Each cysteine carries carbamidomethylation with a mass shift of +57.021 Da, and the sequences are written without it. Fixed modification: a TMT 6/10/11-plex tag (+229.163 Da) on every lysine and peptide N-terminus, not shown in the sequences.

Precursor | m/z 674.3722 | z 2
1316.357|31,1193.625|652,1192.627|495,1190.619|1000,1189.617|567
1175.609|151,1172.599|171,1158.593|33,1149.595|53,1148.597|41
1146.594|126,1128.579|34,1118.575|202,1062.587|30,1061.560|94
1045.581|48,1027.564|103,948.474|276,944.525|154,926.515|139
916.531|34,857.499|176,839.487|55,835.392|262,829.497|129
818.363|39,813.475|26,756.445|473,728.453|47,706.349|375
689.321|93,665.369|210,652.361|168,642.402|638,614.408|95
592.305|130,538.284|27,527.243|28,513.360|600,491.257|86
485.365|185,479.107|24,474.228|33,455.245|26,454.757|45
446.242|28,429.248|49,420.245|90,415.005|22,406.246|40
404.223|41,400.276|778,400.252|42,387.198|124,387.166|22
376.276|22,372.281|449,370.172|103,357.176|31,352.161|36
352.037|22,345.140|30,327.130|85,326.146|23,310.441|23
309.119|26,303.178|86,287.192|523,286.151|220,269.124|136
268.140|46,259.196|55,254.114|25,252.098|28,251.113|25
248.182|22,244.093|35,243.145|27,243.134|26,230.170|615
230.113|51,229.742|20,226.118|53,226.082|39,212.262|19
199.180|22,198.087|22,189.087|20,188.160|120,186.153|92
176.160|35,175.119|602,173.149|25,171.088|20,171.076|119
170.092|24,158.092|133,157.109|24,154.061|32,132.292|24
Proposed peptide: GLIENTSTQR
Probability correct: 99%
Modified residues: only the fixed ones; Formula: C53[13C]4H99N16[15N]O20; Theoretical neutral mass: 1346.7357 Da; Precursor mass error: -4.3 ppm; Bond coverage: 9 of 9; Measured neutral mass: 1346.730 Da; Order not shown by the fragments: none
Peak annotations:
y1+ 175.12
y2+ 303.18
y3+ 404.22
y4+ 491.26
y5+ 592.31
y6+ 706.35
y7+ 835.39
y8+ 948.47
y9+ 1061.56
b1+ 287.19
b2+ 400.28
b3+ 513.36
b4+ 642.40
b5+ 756.45
b6+ 857.50
b7+ 944.53
b8+ 1045.58
y1-H2O+ 157.11
y1-NH3+ 158.09
y2-NH3+ 286.15
y3-NH3+ 387.20
y4-NH3+ 474.23
y6-NH3+ 689.32
y7-NH3+ 818.36
b6-H2O+ 839.49
b7-H2O+ 926.52
b8-H2O+ 1027.56
a1+ 259.20
a2+ 372.28
a3+ 485.37
a4+ 614.41
a5+ 728.45
a6+ 829.50
a7+ 916.53
prec-H2O++ 665.37
int. TS-H2O 171.08
int. TS 189.09
int. EN-H2O 226.08
int. TQ 230.11
int. IE 243.13
int. EN 244.09
int. ENT-H2O 327.13
int. ENT 345.14
int. IEN 357.18
cleaved tag 230.17

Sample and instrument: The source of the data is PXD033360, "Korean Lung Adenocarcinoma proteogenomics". Biological source: Homo sapiens. Conditions of this sample: material: lung tissue; clinical group: never-smoker lung adenocarcinoma without EGFR or ALK alteration; extract: tryptic peptides, high-pH reversed-phase fraction, global proteome; fraction: 16. Digestion protease: trypsin. Spectra from Q Exactive, fragmentation method HCD.